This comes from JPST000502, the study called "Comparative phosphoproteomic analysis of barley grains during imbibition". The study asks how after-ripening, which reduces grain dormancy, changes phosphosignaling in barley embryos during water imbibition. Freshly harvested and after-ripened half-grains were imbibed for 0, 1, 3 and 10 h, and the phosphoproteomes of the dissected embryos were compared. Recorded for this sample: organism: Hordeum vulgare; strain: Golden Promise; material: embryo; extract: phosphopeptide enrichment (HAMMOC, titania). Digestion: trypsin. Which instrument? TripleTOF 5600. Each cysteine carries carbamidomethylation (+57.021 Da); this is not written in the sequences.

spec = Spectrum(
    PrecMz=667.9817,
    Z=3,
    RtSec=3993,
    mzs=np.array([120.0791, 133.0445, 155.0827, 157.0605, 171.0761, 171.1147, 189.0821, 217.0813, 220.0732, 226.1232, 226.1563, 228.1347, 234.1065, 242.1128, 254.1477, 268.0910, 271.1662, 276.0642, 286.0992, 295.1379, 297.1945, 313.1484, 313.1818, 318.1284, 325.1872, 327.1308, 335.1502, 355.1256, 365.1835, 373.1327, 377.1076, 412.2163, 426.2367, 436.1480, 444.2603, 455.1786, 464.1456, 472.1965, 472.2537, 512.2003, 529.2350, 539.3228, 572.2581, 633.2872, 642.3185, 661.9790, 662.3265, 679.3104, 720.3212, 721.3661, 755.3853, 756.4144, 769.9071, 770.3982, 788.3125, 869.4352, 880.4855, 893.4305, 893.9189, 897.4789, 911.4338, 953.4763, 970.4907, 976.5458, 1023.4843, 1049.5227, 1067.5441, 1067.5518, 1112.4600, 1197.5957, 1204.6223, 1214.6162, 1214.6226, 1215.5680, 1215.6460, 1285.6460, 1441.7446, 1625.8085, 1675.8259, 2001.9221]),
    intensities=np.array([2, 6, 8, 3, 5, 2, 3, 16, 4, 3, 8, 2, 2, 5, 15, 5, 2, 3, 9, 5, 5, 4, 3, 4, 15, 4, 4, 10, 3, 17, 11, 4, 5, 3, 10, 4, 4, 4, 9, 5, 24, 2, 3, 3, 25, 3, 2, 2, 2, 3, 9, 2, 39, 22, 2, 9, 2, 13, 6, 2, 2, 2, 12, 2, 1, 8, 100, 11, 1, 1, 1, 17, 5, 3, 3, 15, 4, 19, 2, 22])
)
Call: TDCSPGVAFPTNLLGHCR
How sure: 99%
Molecular formula: C84H132N26O27S2; Specificity: one end was not made by the enzyme
What each peak is:
335.1502  y2
529.2350  y4
642.3185  y5
755.3853  y6
869.4352  y7
970.4907  y8
1067.5441  y9
1214.6162  y10
1285.6460  y11
1441.7446  y13
721.3661  y13++
769.9071  y14++
1625.8085  y15
893.4305  y16++
217.0813  b2
377.1076  b3
464.1456  b4
788.3125  b8
318.1284  y2-NH3
455.1786  y3-NH3
512.2003  y4-NH3
313.1484  y5-NH3++
953.4763  y8-NH3
1049.5227  y9-H2O
1197.5957  y10-NH3
436.1480  a4
661.9790  prec-H2O+++
2001.9221  prec
155.0827  int. PG
171.1147  int. VA
228.1347  int. NL
242.1128  int. SPG
276.0642  int. DC
325.1872  int. PGVA
426.2367  int. PTNL
472.2537  int. PGVAF
539.3228  int. PTNLL
120.0791  imm. F
133.0445  imm. C(cam)